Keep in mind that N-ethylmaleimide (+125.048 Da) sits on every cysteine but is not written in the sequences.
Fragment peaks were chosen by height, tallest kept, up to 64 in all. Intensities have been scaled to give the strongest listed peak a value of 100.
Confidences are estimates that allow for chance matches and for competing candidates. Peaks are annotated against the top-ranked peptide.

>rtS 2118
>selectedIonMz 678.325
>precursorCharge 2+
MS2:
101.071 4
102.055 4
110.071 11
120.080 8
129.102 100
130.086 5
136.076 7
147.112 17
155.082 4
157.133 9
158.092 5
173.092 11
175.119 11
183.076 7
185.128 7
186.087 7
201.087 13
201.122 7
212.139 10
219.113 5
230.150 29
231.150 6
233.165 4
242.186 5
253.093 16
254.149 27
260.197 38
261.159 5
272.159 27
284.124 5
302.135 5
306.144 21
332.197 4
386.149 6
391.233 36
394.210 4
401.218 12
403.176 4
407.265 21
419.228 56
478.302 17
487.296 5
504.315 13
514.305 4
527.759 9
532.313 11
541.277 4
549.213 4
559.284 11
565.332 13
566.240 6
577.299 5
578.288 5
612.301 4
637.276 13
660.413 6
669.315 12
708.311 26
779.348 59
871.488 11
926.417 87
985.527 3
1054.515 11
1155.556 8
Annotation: 175.119 = y1 +R; 403.176 = y2 +C; 566.240 = y3 +Y; 637.276 = y4 +A; 708.311 = y5 +A; 779.348 = y6 +A; 926.417 = y7 +F; 1054.515 = y8 +K; 527.759 = y8(2+); 1155.556 = y9 +T; 578.288 = y9(2+); 201.087 = b2 +EA; 302.135 = b3 +T; 577.299 = b5 +KF; 158.092 = y1-NH3; 386.149 = y2-NH3; 549.213 = y3-NH3; 183.076 = b2-H2O; 284.124 = b3-H2O; 559.284 = b5-H2O; 102.055 = a1; 173.092 = a2; 669.315 = p-H2O(2+); 306.144 = int. AAY; 120.080 = F immonium; 136.076 = Y immonium
Suggested sequence: EATKFAAAYCR
Posterior probability: 99%
Calculated mass: 1354.6340 Da
Explained intensity: 39%
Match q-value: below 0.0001
Measured neutral mass: 1354.635 Da
Stretches of unproven order: E1-A2

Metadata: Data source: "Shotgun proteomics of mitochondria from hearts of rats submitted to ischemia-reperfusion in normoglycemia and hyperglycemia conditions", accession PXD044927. The sample comes from Rattus norvegicus. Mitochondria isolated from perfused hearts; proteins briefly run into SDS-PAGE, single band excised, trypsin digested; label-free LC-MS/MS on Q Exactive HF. Sample details: material: cardiac mitochondria; treatment: ex vivo ischemia-reperfusion; medium: hyperglycemic Krebs-Henseleit buffer. Protease used: trypsin. MS instrument: Q Exactive HF.